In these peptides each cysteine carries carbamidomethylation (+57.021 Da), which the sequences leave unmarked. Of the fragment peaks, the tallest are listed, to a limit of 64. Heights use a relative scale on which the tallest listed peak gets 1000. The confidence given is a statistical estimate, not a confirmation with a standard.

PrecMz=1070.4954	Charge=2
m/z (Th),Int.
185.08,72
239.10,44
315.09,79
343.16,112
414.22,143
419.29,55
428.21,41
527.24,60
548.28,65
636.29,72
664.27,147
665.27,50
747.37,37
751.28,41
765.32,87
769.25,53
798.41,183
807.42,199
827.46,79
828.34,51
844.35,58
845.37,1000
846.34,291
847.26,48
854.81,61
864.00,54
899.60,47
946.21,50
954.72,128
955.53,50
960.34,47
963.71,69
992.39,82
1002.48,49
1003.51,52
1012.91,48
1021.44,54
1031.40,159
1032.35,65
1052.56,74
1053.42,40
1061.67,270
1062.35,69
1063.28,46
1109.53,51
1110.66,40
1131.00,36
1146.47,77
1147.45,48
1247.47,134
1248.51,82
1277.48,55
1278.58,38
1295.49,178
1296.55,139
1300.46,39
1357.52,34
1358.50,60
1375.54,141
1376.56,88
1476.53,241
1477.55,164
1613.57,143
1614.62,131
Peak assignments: 185.08 is y1; 419.29 is y3; 548.28 is y4; 845.37 is y7; 960.34 is y8; 1031.40 is y9; 1146.47 is y10; 1247.47 is y11; 1375.54 is y12; 1476.53 is y13; 1613.57 is y14; 807.42 is y14^2; 864.00 is y15^2; 899.60 is y16^2; 343.16 is b3; 414.22 is b4; 527.24 is b5; 664.27 is b6; 765.32 is b7; 1109.53 is b10; 1295.49 is b12; 239.10 is y2-17; 827.46 is y7-18; 1357.52 is y12-18; 1358.50 is y12-17; 798.41 is y14-18^2; 854.81 is y15-18^2; 747.37 is b7-18; 1277.48 is b12-18; 315.09 is a3; 636.29 is a6; 1061.67 is p-18^2; 665.27 is b6 isotope; 846.34 is y7 isotope; 1032.35 is y9 isotope; 1110.66 is b10 isotope; 1147.45 is y10 isotope; 1248.51 is y11 isotope; 1296.55 is b12 isotope; 1376.56 is y12 isotope; 1477.55 is y13 isotope; 1614.62 is y14 isotope
Shortlist:
1. VDQALHTQTDADPAEEYAR[Label:13C(6)15N(4)] [firm]
PTMs: a heavy SILAC label on R19 | Monoisotopic mass: 2138.9744 Da | Precursor error: +0.9 ppm | Matched intensity: 81% | Observed mass: 2138.976 Da

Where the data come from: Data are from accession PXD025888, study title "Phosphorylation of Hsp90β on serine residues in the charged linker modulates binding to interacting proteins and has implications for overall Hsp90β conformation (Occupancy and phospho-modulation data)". The sample is from Homo sapiens. Data acquired on Orbitrap Fusion. Low-resolution MS/MS; allow 0.5 m/z on fragment masses.